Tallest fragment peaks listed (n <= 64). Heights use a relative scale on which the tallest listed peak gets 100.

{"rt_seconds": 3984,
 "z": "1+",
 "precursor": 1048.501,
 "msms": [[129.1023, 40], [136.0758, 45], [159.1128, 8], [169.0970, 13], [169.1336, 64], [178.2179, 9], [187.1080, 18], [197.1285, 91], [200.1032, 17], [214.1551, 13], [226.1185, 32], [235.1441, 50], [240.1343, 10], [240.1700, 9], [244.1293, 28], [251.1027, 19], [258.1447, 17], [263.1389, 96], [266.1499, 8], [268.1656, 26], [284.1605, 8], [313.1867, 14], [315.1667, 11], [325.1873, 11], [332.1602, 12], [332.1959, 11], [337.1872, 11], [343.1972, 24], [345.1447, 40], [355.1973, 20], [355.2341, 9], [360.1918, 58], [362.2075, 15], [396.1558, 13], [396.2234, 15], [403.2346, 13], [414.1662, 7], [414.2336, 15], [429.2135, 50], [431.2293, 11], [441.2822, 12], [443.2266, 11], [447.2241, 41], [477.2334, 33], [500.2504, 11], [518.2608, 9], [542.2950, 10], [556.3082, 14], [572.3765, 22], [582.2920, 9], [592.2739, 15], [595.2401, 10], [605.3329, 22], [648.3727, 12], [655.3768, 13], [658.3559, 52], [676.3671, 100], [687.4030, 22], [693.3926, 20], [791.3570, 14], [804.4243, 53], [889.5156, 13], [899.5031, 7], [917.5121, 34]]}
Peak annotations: 136.0758 is Y immonium, 159.1128 is a2, 187.1080 is b2, 258.1447 is b3, 337.1872 is b4-H2O, 345.1447 is y2, 355.1973 is b4, 414.1662 is y3-H2O, 595.2401 is y4, 791.3570 is y6
Top candidate: SVAPVYSYY - 90%
Modified residues: none | Theoretical neutral mass: 1047.4913 Da | Bonds covered: 5 of 8 | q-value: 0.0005 | Source protein: Adipocyte enhancer-binding protein 1 (AEBP1, Q8IUX7) | Protein positions: 541-549 | Protein's organism: Homo sapiens | Stretches of unproven order: S1-V2, Y6-S7
Probably mixed in: YVVDKAQLL/1 at m/z 1048.60, with 263.1389 is b2, 362.2075 is b3, 477.2334 is b4, 572.3765 is y5, 605.3329 is b5, 676.3671 is b6, 687.4030 is y6, 804.4243 is b7, 917.5121 is b8

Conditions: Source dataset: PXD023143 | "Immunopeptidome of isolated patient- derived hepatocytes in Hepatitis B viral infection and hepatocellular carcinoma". Taxon: Homo sapiens. Undigested sample; no protease applied. Data were collected with HCD fragmentation on Orbitrap Fusion Lumos.